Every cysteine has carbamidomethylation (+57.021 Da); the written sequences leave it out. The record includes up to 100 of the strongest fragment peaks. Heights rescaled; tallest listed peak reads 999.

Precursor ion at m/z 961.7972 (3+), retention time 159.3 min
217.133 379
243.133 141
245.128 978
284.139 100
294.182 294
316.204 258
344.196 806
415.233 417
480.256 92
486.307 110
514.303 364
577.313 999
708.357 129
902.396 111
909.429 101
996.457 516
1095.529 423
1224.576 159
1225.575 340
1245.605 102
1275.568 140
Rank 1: AVPFVPISGFNGDNMLEVSSNMPWFK [0.90]
PTMs: none; Mass error: -2.6 ppm; Bonds covered: 10 of 25; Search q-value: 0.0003; Measured neutral mass: 2882.370 Da
Matched peaks: 217.13 = int(PF-CO) | 243.13 = int(LE) | 245.13 = int(PF) | 284.14 = int(PW) | 294.18 = y2 | 344.20 = int(VPF) | 415.23 = b4 | 480.26 = y3 | 486.31 = a5 | 514.30 = b5 | 577.31 = y4 | 708.36 = y5 | 909.43 = y7 | 996.46 = y8 | 1095.53 = y9 | 1224.58 = y10

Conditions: The biological material was derived from Caenorhabditis elegans. Sample details: material: whole animals, neuronal proteins labelled by TurboID; genotype: pkc-1(nj3) loss of function; pan-neuronal TurboID; time: young adult; extract: streptavidin-enriched proteins, total peptides. Digestion was done with trypsin. The peptide ions were fragmented by HCD; the mass spectrometer was Q Exactive HF.